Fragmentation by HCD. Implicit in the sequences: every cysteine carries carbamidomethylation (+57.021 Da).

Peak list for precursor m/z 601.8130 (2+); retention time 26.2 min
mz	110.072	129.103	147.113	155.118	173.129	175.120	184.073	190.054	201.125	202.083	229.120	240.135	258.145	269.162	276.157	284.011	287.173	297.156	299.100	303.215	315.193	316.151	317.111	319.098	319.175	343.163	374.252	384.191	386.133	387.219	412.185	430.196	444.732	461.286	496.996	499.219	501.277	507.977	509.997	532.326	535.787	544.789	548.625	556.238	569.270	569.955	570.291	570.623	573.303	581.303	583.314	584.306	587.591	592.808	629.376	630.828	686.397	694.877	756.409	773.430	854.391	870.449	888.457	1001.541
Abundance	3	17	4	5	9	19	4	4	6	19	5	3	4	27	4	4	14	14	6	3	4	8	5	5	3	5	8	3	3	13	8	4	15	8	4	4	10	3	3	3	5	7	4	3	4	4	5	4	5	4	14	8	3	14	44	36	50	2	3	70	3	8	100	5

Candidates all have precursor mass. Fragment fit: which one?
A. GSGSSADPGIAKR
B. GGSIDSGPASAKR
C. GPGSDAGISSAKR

(B)
The counts of b and y ions that match are 7 for A, 18 for B and 5 for C.

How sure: 0.99
Marked peaks:
175.12 → y1
303.22 → y2
374.25 → y3
461.29 → y4
532.33 → y5
629.38 → y6
315.19 → y6 2+
686.40 → y7
773.43 → y8
387.22 → y8 2+
888.46 → y9
444.73 → y9 2+
1001.54 → y10
501.28 → y10 2+
544.79 → y11 2+
573.30 → y12 2+
202.08 → b3
430.20 → b5
756.41 → y8-NH3
870.45 → y9-H2O
535.79 → y11-H2O 2+
184.07 → b3-H2O
297.16 → b4-H2O
412.19 → b5-H2O
499.22 → b6-H2O
556.24 → b7-H2O
592.81 → precursor-H2O 2+
173.13 → SI-CO internal
201.13 → SI internal
229.12 → ID internal
240.14 → GSI-H2O internal
258.15 → GSI internal
269.16 → SAK-H2O internal
287.17 → SAK internal
316.15 → SID internal